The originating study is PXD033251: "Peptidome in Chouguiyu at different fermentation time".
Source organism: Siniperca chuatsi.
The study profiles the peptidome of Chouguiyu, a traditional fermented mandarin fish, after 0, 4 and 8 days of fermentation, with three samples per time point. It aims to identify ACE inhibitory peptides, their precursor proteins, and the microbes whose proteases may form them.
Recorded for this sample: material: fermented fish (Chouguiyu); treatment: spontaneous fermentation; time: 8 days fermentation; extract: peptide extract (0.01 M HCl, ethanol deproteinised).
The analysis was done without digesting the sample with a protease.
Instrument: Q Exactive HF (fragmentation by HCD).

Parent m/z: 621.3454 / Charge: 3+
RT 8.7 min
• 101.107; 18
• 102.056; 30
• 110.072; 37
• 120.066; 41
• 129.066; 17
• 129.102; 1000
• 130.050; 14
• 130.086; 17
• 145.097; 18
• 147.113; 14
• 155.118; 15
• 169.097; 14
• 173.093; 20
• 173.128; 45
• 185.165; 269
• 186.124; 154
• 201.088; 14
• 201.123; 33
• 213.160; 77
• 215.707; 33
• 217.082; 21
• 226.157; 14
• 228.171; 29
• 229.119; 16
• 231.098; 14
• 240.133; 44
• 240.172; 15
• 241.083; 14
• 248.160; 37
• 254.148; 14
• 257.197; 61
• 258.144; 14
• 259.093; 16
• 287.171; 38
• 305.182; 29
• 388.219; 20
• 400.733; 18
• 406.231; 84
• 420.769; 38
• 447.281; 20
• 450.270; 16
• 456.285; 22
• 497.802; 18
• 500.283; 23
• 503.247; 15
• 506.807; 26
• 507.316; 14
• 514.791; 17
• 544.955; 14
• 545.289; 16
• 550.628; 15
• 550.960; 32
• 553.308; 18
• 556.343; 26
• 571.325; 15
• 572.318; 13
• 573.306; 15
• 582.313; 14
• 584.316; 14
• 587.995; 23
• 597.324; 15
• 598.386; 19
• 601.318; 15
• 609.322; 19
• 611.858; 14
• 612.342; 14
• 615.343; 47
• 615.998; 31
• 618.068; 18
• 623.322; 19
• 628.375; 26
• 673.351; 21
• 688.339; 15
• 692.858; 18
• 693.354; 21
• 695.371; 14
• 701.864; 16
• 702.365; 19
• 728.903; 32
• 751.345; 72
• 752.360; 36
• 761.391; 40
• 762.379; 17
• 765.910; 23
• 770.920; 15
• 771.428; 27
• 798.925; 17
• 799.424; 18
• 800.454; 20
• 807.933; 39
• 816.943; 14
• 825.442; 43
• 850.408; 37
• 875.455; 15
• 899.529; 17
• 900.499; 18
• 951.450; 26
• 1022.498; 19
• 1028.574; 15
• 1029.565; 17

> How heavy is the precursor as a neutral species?
A neutral mass of 1861.014 Da follows from (m/z − 1.00728) × 3.

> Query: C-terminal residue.
T, threonine.

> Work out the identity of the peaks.
- y1, 120.066
- y2, 248.160
- y3, 305.182
- y4, 406.231
- y7, 751.345
- y8, 850.408
- y9, 951.450
- y10, 1022.498
- y15^2, 761.391
- y16^2, 825.442
- y16^3, 550.628
- b2, 213.160
- b5, 598.386
- b8^2, 420.769
- b9^2, 456.285
- b10^2, 506.807
- b11^2, 556.343
- b14^2, 728.903
- b16^2, 807.933
- y1-H2O, 102.056
- y3-H2O, 287.171
- y4-H2O, 388.219
- y5-H2O, 503.247
- y14-H2O^2, 688.339
- b9-H2O^2, 447.281
- b10-H2O^2, 497.802
- b12-H2O^2, 611.858
- b12-NH3^2, 612.342
- b15-NH3^2, 770.920
- b16-H2O^2, 798.925
- b16-NH3^2, 799.424
- a2, 185.165
- precursor-H2O^3, 615.343
- imm(K), 101.107
- b15-NH3^2+i, 771.428

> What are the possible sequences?
  LVKKEGGKATVETDTGKT - 0.99